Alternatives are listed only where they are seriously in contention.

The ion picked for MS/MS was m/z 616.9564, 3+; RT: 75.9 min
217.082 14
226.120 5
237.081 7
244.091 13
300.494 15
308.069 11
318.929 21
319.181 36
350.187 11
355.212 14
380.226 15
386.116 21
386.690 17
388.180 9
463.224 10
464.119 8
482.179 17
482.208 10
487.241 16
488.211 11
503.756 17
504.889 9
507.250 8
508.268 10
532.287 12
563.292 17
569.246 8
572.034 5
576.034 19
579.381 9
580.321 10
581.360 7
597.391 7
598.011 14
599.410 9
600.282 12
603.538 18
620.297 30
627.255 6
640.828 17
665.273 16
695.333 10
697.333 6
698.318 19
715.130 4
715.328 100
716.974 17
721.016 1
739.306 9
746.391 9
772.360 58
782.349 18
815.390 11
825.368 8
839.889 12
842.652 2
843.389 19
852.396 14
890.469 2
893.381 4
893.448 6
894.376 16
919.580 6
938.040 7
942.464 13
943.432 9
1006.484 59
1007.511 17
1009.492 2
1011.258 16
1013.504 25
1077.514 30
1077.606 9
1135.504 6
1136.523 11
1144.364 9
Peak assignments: 715.328 -> y7; 772.360 -> y8 +G; 386.690 -> y8++; 843.389 -> y9 +A; 1013.504 -> y11 +GL; 507.250 -> y11++; 640.828 -> y14++ +GPP[+15.9949]; 839.889 -> y18++; 569.246 -> b6; 893.381 -> b10; 1006.484 -> b11 +L; 1077.514 -> b12 +A; 488.211 -> y5-NH3; 600.282 -> y6-H2O; 697.333 -> y7-H2O; 698.318 -> y7-NH3; 226.120 -> AGP internal
First choice: GP[+15.9949]P[+15.9949]GPMGPP[+15.9949]GLAGPP[+15.9949]GESGR
Certainty: 0.10
Could also be: GPP[+15.9949]GPMGP[+15.9949]P[+15.9949]GLAGPP[+15.9949]GESGR, 0.05; GPP[+15.9949]GP[+15.9949]MGPP[+15.9949]GLAGPP[+15.9949]GESGR, 0.05; GPP[+15.9949]GPM[+15.9949]GPP[+15.9949]GLAGPP[+15.9949]GESGR, 0.05
Precursor neutral mass: 1847.847 Da

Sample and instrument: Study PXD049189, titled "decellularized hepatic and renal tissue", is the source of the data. Sampled organism(s): Mus musculus. Proteolysis: trypsin. The peptides were measured on impact II.